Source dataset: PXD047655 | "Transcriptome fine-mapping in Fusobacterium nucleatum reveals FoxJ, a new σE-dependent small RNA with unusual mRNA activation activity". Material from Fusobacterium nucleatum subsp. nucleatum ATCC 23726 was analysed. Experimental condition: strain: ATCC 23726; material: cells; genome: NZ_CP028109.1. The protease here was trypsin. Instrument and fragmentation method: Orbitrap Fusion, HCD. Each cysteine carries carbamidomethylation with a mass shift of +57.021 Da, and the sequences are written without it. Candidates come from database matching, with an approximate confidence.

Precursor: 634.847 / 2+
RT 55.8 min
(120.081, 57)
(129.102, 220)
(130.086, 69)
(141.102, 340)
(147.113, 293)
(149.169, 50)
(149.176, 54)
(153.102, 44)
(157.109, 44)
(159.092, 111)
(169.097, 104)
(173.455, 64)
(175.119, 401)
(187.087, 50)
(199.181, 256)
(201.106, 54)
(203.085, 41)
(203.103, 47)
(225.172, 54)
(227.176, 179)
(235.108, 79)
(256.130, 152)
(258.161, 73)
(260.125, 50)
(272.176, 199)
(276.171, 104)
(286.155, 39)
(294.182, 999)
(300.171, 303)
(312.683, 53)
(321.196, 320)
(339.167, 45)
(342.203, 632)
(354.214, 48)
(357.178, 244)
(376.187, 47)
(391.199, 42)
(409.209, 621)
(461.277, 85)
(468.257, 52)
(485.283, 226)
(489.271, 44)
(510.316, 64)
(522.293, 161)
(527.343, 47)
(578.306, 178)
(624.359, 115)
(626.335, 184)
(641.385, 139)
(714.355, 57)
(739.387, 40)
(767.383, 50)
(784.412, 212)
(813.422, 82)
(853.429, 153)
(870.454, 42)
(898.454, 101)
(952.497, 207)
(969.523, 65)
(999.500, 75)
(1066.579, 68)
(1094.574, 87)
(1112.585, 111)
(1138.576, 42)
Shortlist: {"IWVNDNPVRR": "near certain"}
Modifications: none; Theoretical neutral mass: 1267.6786 Da; Share of listed intensity explained: 31%; Organism: Fusobacterium nucleatum; Neutral mass: 1267.679 Da
Marked peaks: {"y1": 175.119, "y4": 527.343, "y5": 641.385, "y5^2": 321.196, "y7": 870.454, "y8": 969.523, "y9^2": 578.306, "b2": 300.171, "b9": 1094.574, "y1-H2O": 157.109, "y4-NH3": 510.316, "y5-NH3": 624.359, "y5-NH3^2": 312.683, "y6-NH3": 739.387, "y7-NH3": 853.429, "y8-NH3": 952.497, "y9-NH3": 1138.576, "a2": 272.176, "a9": 1066.579, "parent-NH3^2": 626.335, "immonium W": 159.092}